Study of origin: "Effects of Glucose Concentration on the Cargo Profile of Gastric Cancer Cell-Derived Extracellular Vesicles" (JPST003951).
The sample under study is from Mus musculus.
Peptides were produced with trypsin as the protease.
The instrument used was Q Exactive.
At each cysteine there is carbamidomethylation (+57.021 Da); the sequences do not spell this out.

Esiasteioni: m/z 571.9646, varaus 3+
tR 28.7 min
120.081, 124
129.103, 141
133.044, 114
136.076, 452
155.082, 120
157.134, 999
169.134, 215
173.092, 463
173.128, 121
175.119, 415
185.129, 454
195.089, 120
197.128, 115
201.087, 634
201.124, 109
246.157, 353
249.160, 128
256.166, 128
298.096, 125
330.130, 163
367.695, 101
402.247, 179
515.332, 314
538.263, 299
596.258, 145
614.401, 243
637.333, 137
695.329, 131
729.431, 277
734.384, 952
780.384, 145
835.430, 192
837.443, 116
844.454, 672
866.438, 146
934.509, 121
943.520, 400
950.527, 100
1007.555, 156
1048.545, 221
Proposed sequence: AIALCHNVTPVYEAR - 99%
Calculated mass: 1712.8668 Da
Error: +3.0 ppm
Explained intensity: 65%
Taxon: Mus musculus
Neutral mass: 1712.872 Da
Stretches of unproven order: A1-I2, L4-H6, Y12-E13
What each peak is: a2 157.134; y6 734.384; EA internal 201.087; EA-CO internal 173.092; b2 185.129; immonium Y 136.076; y1 175.119; y2 246.157; y4 538.263; y9 1048.545; PV-CO internal 169.134; y7 835.430; b7 780.384; y5 637.333; b3 256.166; CH internal 298.096; VT-CO internal 173.128; y8 934.509; PV internal 197.128; immonium C(cam) 133.044; VT internal 201.124; y6^2 367.695